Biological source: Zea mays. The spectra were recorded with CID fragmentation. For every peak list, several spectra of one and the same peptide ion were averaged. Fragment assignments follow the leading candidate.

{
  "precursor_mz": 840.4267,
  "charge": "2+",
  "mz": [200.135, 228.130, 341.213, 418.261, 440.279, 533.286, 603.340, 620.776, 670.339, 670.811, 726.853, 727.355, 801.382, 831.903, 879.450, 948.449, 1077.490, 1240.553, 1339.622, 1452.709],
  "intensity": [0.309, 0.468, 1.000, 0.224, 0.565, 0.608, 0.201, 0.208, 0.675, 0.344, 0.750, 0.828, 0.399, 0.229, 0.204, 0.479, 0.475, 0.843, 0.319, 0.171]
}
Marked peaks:
mz,ion
200.135,a2
228.130,b2
341.213,b3
418.261,y4
440.279,b4
533.286,y5
603.340,b5
620.776,y10^2
670.339,y6
726.853,y12^2
727.355,y12^2 iso1
801.382,y7
831.903,precursor-NH3^2
879.450,b7
948.449,y8
1077.490,y9
1240.553,y10
1339.622,y11
1452.709,y12
Peptide: NILVYEFMHN[Deamidated]GTLK - confident, 99%
Modifications: deamidation on N10 | Bond coverage: 9 of 13 | Residues the ladder does not order: N1-I2, G11-K14